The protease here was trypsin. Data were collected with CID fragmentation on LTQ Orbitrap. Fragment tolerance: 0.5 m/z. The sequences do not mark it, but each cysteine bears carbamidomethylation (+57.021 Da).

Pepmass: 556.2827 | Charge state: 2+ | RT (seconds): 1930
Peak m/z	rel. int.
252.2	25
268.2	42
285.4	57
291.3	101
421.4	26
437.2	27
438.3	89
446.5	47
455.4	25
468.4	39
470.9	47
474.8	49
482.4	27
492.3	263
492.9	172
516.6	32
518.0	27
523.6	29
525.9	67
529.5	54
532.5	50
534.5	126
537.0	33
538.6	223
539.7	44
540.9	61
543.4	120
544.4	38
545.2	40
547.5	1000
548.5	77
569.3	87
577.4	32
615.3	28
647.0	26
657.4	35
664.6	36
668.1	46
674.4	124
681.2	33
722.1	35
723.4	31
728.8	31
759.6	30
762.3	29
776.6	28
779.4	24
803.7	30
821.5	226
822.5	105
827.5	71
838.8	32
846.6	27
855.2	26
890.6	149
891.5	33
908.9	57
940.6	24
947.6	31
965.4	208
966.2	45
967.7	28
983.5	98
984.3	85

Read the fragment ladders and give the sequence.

Neutral precursor mass: 1110.551 Da, from m/z 556.2827 at charge 2+.

y ions read from the C-terminal end; the starting point is water plus a proton (19.018):
y? 291.3: +272.3 = residues left unassigned
y? 438.3: +147.0 = F
y? 569.3: +131.0 = M
y? 827.5: +258.2 = a mass that would fit E + E
y? 983.5: +156.0 = R
From the end of the y ladder to the whole peptide (MH+): 128.1 = K/Q

b series read N-terminus first; origin at a proton (1.007):
b? 543.4: +542.4 = residues left unassigned
b? 674.4: +131.0 = M
b? 821.5: +147.1 = F
b? 965.4: +143.9 = a gap that could be G + S
Spacing between the final b ion and MH+ minus water: 128.1 = K/Q

What the steps support is (K/Q)R{258.2}MF{143.9}(K/Q); they leave the rest open.

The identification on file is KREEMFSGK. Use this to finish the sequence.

258.2: EE, 258.085 by calculation
143.9: SG, 144.053 by calculation
Whole peptide: calculated 1110.549 Da, measured 1110.551.

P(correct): 99%
Interpreted peaks: 268.2 -> b2-NH3+ | 291.3 -> y3+ | 438.3 -> y4+ | 492.3 -> y8++ | 543.4 -> b4+ | 544.4 -> b4+ isotope | 547.5 -> precursor-H2O++ | 569.3 -> y5+ | 657.4 -> b5-NH3+ | 674.4 -> b5+ | 821.5 -> b6+ | 822.5 -> b6+ isotope | 827.5 -> y7+ | 890.6 -> b7-H2O+ | 947.6 -> b8-H2O+ | 965.4 -> b8+ | 983.5 -> y8+